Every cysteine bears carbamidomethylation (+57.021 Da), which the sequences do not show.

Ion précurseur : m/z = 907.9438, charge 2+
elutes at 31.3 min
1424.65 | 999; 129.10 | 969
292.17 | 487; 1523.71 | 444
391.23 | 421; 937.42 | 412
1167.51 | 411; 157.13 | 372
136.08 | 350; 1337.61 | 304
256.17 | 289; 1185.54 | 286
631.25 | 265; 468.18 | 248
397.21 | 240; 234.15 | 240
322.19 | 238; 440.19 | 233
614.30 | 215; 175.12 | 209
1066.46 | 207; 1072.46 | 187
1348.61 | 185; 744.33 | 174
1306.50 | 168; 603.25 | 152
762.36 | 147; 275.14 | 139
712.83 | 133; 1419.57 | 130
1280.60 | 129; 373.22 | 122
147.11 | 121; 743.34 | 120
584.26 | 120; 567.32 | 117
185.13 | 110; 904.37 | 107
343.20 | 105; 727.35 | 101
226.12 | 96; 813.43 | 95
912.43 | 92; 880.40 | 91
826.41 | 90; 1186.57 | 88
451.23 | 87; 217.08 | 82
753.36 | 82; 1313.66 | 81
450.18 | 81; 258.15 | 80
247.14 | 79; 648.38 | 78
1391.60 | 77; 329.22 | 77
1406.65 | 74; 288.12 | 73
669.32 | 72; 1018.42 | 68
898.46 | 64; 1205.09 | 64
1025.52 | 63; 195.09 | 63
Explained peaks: 175.12 = y1, 322.19 = y2, 451.23 = y3, 614.30 = y4, 743.34 = y5, 880.40 = y6, 937.42 = y7, 1066.46 = y8, 1167.51 = y9, 584.26 = y9++, 1280.60 = y10, 1337.61 = y11, 669.32 = y11++, 1424.65 = y12, 712.83 = y12++, 1523.71 = y13, 762.36 = y13++, 826.41 = y14++, 292.17 = b2, 391.23 = b3, 648.38 = b6, 1406.65 = y12-H2O, 753.36 = y13-H2O++, 275.14 = b2-NH3, 373.22 = b3-H2O, 195.09 = int(GH), 258.15 = int(SGL), 288.12 = int(TEG), 136.08 = imm. Y
First choice: YKVSGLTEGHEYEFR
Conf.: 0.99
Modifications: none
Chemical formula: C82H119N21O26
Theoretical neutral mass: 1813.8635 Da
Share of listed intensity explained: 52%
From protein: Titin (TTN, Q8WZ42)
Precursor neutral mass: 1813.873 Da
Order not shown by the fragments: none

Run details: Species: Homo sapiens. Experimental condition: clinical group: histologically normal; time: fetal; material: heart; extract: basic reversed-phase peptide fractionation; method: basic reversed-phase fractionation, LTQ Orbitrap Elite; fraction: 20. Cleaved with trypsin. Fragmentation used: HCD.